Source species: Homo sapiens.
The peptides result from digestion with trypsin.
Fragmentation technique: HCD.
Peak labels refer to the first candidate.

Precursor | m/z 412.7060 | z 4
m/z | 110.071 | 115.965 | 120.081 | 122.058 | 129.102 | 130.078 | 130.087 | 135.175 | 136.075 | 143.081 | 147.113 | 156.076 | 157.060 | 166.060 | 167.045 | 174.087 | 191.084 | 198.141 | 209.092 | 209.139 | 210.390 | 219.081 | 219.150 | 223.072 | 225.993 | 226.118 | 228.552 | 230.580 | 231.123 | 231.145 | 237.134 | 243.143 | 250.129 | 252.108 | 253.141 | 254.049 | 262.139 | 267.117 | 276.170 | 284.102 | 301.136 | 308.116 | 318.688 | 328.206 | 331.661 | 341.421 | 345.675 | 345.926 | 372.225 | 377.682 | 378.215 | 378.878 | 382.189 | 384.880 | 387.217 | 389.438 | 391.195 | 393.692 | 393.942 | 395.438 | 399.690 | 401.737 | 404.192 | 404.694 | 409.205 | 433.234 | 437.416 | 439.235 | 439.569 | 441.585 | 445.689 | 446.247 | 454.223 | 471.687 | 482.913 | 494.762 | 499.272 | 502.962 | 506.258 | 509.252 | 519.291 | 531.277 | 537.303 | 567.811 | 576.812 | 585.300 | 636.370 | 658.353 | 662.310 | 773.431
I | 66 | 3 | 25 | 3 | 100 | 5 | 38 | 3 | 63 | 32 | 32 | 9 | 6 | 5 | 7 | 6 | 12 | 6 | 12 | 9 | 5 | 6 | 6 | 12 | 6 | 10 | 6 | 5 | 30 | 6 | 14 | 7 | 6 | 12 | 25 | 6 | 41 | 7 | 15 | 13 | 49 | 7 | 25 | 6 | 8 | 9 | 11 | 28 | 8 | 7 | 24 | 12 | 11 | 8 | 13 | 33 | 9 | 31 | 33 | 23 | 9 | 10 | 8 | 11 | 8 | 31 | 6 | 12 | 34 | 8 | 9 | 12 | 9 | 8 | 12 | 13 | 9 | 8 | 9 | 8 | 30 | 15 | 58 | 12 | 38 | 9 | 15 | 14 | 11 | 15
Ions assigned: {"imm. H": 110.071, "imm. F": 120.081, "y1-H2O": 129.102, "y1-NH3": 130.087, "imm. Y": 136.075, "y1": 147.113, "a2": 174.087, "y2": 262.139, "b5-H2O++": 308.116, "y5++": 318.688, "y3-H2O": 372.225, "y6-H2O++": 378.215, "y9+++": 384.880, "y6++": 387.217, "int(FKD)": 391.195, "y10+++": 439.235, "y11+++": 482.913, "y4-H2O": 519.291, "y4": 537.303, "y9-H2O++": 567.811, "y9++": 576.812, "y5": 636.370, "y10++": 658.353, "y6": 773.431}
Call: NSMYHNKHVFKDK
Probability correct: 0.99
Other possibilities: none
Mods: none
Chemical formula: C73H110N22O20S
Calculated monoisotopic mass: 1646.7987 Da
Backbone bonds with an ion: 8 of 12
Protein's organism: Homo sapiens
Precursor neutral mass: 1646.795 Da
Residues the ladder does not order: N1-S2, H5-K7, F10-K11